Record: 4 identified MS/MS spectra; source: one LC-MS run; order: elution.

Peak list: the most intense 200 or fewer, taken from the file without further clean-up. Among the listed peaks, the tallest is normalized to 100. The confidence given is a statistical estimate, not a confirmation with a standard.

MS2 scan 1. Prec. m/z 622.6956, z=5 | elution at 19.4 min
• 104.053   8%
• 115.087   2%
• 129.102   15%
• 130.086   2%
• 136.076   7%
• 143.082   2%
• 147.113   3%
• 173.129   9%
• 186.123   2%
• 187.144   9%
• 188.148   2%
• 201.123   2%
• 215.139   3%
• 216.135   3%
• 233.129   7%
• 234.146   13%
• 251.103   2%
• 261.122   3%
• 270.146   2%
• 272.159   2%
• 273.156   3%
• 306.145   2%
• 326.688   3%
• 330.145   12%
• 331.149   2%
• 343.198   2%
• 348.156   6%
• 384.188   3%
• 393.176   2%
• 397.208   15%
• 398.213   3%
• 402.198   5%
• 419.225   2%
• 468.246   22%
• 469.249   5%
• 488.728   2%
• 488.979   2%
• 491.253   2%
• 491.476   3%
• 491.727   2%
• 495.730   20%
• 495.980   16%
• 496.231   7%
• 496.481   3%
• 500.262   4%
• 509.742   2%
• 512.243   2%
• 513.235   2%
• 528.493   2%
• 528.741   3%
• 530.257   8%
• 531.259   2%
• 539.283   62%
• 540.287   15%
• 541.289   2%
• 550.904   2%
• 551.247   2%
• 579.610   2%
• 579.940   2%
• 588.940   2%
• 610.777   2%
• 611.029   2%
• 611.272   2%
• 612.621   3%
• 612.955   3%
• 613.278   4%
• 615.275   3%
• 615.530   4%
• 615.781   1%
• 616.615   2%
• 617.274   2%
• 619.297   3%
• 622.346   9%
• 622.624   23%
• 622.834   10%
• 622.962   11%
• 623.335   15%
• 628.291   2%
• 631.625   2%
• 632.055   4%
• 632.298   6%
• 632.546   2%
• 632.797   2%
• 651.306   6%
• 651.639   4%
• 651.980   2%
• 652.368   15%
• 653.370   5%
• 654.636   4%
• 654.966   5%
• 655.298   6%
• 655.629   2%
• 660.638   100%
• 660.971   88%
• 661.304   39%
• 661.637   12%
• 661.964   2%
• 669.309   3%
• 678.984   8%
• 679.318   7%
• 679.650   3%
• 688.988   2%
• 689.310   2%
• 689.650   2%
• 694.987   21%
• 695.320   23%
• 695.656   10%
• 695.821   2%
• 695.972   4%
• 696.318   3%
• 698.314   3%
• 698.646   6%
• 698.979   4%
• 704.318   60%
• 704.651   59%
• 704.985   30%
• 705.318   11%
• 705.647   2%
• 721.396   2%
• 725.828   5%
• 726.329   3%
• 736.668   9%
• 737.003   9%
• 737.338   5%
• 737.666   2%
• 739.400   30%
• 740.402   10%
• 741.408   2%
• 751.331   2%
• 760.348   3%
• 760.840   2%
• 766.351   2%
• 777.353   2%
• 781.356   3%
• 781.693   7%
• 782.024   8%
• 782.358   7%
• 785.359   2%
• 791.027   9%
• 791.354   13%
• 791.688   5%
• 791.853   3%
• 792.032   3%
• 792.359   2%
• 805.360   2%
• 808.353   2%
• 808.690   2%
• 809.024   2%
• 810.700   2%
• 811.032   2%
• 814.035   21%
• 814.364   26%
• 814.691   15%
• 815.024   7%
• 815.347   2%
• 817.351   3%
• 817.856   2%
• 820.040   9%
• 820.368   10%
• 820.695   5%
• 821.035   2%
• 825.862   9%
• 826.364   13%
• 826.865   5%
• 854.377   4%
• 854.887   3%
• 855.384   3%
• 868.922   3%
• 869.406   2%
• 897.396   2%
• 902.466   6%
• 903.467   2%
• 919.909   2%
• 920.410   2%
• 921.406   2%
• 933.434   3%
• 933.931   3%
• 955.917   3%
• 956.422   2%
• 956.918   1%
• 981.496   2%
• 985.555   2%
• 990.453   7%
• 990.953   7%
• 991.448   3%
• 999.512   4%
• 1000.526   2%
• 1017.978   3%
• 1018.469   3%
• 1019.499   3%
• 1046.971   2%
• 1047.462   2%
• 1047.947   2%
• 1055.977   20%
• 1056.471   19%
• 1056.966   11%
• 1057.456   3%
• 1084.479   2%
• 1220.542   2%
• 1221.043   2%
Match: SGKEQPQTTHADRYHENMPYSIAAYSK
Conf.: almost certain, 99%
Modified residues: none; Chemical formula: C134H201N39O45S; Bonds covered: 15 of 26; Stretches of unproven order: S1-K3, P6-H15
What each peak is: imm. M 104.053; int. AA-CO 115.087; y1-H2O 129.102; y1-NH3 130.086; imm. Y 136.076; int. AA 143.082; y1 147.113; int. SI-CO 173.129; int. GK 186.123; int. SI 201.123; y2-H2O 216.135; int. PY-CO 233.129; y2 234.146; int. YS 251.103; int. PY 261.122; y5^2+ 270.146; int. SIA 272.159; b3 273.156; int. AAY 306.145; y6^2+ 326.688; int. PYS-H2O 330.145; int. PYS-H2O isotope 331.149; int. SIAA 343.198; int. PYS 348.156; b4-H2O 384.188; int. AAYS 393.176; y3 397.208; y3 isotope 398.213; b4 402.198; y4 468.246; y4 isotope 469.249; y9-H2O^2+ 491.253; y9^2+ 500.262; b5-H2O 512.243; b5-NH3 513.235; b5 530.257; b5 isotope 531.259; y5 539.283; y5 isotope 540.287; y5 2nd isotope 541.289; b15^3+ 579.610; b15^3+ isotope 579.940; y6 652.368; y6 isotope 653.370; b17^3+ 660.638; b17^3+ isotope 660.971; b17^3+ 2nd isotope 661.304; b17^3+ 3rd isotope 661.637; b18^3+ 704.318; b18^3+ isotope 704.651; b18^3+ 2nd isotope 704.985; b18^3+ 3rd isotope 705.318; y7-H2O 721.396; b19^3+ 736.668; b19^3+ isotope 737.003; b19^3+ 2nd isotope 737.338; b19^3+ 3rd isotope 737.666; y7 739.400; y7 isotope 740.402; y7 2nd isotope 741.408; b20^3+ 791.027; b20^3+ isotope 791.354; b20^3+ 2nd isotope 791.688; b21^3+ 820.040; b21^3+ isotope 820.368; b21^3+ 2nd isotope 820.695; b21^3+ 3rd isotope 821.035; y8 902.466; y8 isotope 903.467; b16^2+ 933.434; b16^2+ isotope 933.931; b17^2+ 990.453; b17^2+ isotope 990.953; b17^2+ 2nd isotope 991.448; y9 999.512; b18-H2O^2+ 1046.971; b18^2+ 1055.977; b18^2+ isotope 1056.471; b18^2+ 2nd isotope 1056.966; b21-H2O^2+ 1220.542; b21-H2O^2+ isotope 1221.043

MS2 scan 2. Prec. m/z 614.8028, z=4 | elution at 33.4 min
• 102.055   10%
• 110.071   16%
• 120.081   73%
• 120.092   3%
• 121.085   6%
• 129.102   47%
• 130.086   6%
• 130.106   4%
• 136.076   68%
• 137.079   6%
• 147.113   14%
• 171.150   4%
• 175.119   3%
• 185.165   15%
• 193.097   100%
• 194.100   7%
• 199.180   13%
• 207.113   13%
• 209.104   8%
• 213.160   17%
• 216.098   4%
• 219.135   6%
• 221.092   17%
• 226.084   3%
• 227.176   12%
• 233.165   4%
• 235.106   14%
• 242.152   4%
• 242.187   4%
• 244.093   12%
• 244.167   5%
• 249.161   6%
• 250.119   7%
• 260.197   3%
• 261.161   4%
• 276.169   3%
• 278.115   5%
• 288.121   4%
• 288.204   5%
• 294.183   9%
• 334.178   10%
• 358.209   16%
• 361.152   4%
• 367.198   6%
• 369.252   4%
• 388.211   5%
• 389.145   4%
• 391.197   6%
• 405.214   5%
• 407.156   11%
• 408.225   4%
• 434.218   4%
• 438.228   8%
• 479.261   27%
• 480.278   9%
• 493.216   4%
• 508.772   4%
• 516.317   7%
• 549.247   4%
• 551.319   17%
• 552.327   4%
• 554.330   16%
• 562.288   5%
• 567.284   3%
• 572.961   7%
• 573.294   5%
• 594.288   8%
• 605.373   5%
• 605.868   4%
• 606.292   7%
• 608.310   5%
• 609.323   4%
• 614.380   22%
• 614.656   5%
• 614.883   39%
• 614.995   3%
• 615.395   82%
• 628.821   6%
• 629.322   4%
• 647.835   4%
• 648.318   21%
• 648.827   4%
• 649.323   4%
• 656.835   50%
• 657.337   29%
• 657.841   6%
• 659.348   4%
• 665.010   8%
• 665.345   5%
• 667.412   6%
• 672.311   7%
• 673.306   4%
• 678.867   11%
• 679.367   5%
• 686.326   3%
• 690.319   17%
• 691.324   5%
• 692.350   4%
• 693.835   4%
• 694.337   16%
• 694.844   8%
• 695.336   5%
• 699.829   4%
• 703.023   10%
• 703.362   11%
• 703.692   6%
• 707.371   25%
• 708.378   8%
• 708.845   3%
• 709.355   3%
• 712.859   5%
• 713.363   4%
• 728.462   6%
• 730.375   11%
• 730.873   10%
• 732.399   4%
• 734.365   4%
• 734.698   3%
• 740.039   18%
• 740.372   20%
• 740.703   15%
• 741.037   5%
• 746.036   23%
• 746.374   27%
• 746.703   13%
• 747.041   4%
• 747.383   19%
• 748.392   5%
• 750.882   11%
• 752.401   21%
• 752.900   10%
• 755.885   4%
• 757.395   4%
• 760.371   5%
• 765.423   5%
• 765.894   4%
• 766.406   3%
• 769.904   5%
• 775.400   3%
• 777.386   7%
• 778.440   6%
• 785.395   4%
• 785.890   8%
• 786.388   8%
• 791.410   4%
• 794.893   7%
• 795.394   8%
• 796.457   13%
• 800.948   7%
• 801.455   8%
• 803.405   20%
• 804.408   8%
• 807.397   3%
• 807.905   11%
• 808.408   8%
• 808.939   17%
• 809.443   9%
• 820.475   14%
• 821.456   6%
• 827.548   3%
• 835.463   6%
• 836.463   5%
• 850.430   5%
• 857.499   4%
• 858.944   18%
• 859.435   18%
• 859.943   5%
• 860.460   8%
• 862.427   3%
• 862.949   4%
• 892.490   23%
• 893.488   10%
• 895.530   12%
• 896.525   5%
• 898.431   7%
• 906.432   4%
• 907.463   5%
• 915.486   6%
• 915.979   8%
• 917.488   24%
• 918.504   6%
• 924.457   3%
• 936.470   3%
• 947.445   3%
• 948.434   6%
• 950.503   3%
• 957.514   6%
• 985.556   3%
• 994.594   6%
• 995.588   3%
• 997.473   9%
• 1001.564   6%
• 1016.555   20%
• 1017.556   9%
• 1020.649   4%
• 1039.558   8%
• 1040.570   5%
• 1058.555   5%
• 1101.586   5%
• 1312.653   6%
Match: GYENYIKEFPNGSHILDANFK
Conf.: almost certain, 99%
Modified residues: none; Chemical formula: C113H162N28O34; Bonds covered: 16 of 20; Stretches of unproven order: G1-Y2, N11-S13, H14-I15
What each peak is: imm. E 102.055; imm. H 110.071; imm. F 120.081; imm. F isotope 121.085; y1-H2O 129.102; y1-NH3 130.086; y1-H2O isotope 130.106; imm. Y 136.076; imm. Y isotope 137.079; y1 147.113; a2 193.097; a2 isotope 194.100; int. IL-CO 199.180; int. EN-CO 216.098; b2 221.092; int. EN-H2O 226.084; int. IL 227.176; int. IK 242.187; int. EN 244.093; int. NY-CO 250.119; y2-H2O 276.169; int. NY 278.115; y2 294.183; int. YEN-H2O 389.145; y3-NH3 391.197; int. KEF 405.214; int. YEN 407.156; y3 408.225; y12^3+ 438.228; y4 479.261; int. PNGSH 493.216; y15^3+ 572.961; y15^3+ isotope 573.294; y5 594.288; y11^2+ 608.310; y12-H2O^2+ 647.835; y12-NH3^2+ 648.318; y12^2+ 656.835; y12^2+ isotope 657.337; y12^2+ 2nd isotope 657.841; y17^3+ 665.010; y17^3+ isotope 665.345; y18^3+ 703.023; y18^3+ isotope 703.362; y18^3+ 2nd isotope 703.692; y6 707.371; y6 isotope 708.378; y13^2+ 730.375; y13^2+ isotope 730.873; y19^3+ 746.036; y19^3+ isotope 746.374; y19^3+ 2nd isotope 746.703; y19^3+ 3rd isotope 747.041; y14-H2O^2+ 785.890; y14-H2O^2+ isotope 786.388; y14^2+ 794.893; y14^2+ isotope 795.394; y15-NH3^2+ 850.430; y15^2+ 858.944; y16^2+ 915.486; y16^2+ isotope 915.979; y8 957.514; b8 997.473; y12 1312.653

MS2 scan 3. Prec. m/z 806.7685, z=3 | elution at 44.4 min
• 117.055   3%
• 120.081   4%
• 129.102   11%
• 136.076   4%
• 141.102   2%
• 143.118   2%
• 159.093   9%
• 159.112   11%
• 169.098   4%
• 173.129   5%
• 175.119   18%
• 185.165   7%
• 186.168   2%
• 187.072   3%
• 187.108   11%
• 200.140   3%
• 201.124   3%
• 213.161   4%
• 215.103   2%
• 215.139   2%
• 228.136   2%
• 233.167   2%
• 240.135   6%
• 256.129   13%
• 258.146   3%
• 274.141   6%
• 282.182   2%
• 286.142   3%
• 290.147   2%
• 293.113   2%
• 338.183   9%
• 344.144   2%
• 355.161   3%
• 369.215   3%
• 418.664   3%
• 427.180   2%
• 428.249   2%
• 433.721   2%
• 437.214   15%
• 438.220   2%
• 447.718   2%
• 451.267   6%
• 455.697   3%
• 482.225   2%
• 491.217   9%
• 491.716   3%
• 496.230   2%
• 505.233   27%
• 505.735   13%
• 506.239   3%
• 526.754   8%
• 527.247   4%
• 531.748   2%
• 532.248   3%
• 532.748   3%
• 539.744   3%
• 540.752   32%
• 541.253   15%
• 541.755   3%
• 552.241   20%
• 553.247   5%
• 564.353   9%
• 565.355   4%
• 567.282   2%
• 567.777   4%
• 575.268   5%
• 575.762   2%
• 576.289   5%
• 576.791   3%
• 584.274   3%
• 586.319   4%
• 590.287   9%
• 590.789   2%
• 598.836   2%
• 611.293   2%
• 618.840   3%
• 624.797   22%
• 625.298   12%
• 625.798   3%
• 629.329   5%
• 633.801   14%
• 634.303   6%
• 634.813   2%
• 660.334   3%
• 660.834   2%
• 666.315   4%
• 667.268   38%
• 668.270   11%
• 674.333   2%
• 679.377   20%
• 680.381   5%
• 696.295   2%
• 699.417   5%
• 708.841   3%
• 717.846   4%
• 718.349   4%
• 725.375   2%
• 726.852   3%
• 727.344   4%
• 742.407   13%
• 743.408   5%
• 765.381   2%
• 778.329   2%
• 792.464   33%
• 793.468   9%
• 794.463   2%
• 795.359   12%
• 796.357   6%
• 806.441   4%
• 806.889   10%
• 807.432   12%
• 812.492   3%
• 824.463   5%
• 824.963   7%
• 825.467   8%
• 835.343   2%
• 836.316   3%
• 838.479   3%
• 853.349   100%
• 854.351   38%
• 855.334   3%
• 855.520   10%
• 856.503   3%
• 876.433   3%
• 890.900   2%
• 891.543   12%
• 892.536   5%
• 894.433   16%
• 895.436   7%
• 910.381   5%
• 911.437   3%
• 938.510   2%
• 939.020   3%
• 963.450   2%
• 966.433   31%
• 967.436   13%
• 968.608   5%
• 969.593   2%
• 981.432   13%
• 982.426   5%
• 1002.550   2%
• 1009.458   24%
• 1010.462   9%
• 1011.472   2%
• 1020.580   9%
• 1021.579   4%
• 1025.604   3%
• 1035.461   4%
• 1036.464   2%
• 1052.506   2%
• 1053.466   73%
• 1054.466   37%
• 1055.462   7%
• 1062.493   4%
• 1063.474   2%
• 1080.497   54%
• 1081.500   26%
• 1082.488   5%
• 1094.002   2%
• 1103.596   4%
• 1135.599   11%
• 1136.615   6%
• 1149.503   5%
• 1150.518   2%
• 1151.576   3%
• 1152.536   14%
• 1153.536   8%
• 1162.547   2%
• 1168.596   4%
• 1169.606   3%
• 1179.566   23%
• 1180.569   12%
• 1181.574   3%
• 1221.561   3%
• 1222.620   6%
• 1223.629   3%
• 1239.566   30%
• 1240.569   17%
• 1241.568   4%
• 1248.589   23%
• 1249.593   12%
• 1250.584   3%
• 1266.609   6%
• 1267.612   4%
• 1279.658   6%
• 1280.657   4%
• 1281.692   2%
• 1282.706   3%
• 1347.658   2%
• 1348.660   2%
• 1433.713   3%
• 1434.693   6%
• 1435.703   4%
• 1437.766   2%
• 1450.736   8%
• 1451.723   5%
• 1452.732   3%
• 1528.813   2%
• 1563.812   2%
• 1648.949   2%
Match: GVKTENLLLGNGSDEVLDLIYR
Conf.: almost certain, 98%
Modified residues: none; Chemical formula: C106H176N28O36; Bonds covered: 17 of 21; Stretches of unproven order: G1-E5
What each peak is: a2 129.102; imm. Y 136.076; y1 175.119; b5^2+ 258.146; y2 338.183; b4-NH3 369.215; b8^2+ 428.249; y3 451.267; y4 564.353; y4 isotope 565.355; b12^2+ 598.836; b6 629.329; y5 679.377; y5 isotope 680.381; b7-NH3 725.375; b7 742.407; b7 isotope 743.408; y6 792.464; y6 isotope 793.468; b8-NH3 838.479; y7 891.543; y8-H2O 1002.550; y8 1020.580; y8 isotope 1021.579; b10 1025.604; y9 1135.599; y10 1222.620; y10 isotope 1223.629; y11 1279.658; y11 isotope 1280.657; y13-NH3 1433.713; y13 1450.736; y14 1563.812
Probable co-eluting peptide: VSLDHNEVDAVSVSLWDDFDR/3 at m/z 806.71, with b2 187.108; y2 290.147; y3 437.214; y4 552.241; y5 667.268; y6 853.349; b8 894.433; y7 966.433; b9 1009.458; y8 1053.466; b10 1080.497; y9 1152.536; b11 1179.566; y10 1239.566

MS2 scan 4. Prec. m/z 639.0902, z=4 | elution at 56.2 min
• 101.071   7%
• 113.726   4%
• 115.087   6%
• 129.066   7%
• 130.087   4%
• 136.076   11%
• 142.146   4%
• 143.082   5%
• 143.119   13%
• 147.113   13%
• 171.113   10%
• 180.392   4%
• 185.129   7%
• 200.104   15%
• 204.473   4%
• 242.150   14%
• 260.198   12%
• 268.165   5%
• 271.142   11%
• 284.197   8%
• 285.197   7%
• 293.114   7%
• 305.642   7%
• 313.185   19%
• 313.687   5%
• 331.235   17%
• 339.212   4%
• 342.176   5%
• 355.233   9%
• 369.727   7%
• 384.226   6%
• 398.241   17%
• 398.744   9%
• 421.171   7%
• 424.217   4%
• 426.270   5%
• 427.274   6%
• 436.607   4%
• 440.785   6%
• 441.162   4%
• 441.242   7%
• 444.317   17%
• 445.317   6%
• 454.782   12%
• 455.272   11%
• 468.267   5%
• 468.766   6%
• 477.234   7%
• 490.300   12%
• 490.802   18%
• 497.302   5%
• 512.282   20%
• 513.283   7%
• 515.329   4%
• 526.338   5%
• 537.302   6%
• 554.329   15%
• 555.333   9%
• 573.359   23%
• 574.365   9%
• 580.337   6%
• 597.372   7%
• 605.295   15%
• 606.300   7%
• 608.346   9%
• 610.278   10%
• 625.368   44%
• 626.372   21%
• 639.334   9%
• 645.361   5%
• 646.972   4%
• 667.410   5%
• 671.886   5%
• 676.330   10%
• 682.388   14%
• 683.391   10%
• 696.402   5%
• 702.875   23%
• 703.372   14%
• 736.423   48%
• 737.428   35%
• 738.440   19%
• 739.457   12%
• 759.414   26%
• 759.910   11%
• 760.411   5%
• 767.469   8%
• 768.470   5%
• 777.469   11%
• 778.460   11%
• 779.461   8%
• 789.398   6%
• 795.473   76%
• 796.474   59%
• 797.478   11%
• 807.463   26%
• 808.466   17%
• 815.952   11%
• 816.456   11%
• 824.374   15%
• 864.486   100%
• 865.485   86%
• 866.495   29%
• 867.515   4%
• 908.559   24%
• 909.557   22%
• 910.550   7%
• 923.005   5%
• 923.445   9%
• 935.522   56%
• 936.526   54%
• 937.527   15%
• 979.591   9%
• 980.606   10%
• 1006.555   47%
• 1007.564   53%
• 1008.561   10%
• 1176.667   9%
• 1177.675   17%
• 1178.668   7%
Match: HTQGWVDVLIDSIDDLVDRTKK
Conf.: highly likely, 90%
Modified residues: none; Chemical formula: C112H181N31O37; Bonds covered: 9 of 21; Stretches of unproven order: H1-W5, I13-K21
What each peak is: imm. Q 101.071; y1-NH3 130.087; y1 147.113; b5^2+ 305.642; y4-NH3 515.329; b5 610.278; y11^2+ 645.361; b12^2+ 676.330; y12^2+ 702.875; y12^2+ isotope 703.372; y13^2+ 759.414; y13^2+ isotope 759.910; y13^2+ 2nd isotope 760.411; y14^2+ 815.952; y14^2+ isotope 816.456; b7 824.374; y16^2+ 923.005; b8 923.445
Probable co-eluting peptide: IGIAAQALGIAAGAYELALK/3 at m/z 638.71, with b2 171.113; y2 260.198; b3 284.197; y3 331.235; b4 355.233; b5 426.270; b6 554.329; b7 625.368; y6 736.423; b9 795.473; y7 807.463; y8 864.486; b10 908.559; y9 935.522; y12 1176.667

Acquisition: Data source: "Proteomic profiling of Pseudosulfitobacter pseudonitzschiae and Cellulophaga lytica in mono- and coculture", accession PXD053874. Species in the dataset: Cellulophaga lytica and Pseudosulfitobacter pseudonitzschiae. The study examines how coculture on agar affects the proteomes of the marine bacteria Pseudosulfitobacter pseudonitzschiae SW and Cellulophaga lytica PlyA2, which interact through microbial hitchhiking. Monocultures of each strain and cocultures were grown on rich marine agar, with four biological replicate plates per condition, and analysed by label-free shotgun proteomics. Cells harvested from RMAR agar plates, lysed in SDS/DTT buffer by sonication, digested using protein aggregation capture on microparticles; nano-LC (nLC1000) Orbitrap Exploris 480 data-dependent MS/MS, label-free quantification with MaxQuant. Conditions of this sample: material: cells from agar colonies; medium: RMAR agar (1.2% agar). The proteins underwent trypsin digestion. MS instrument: Orbitrap Exploris 480 | fragmentation: HCD.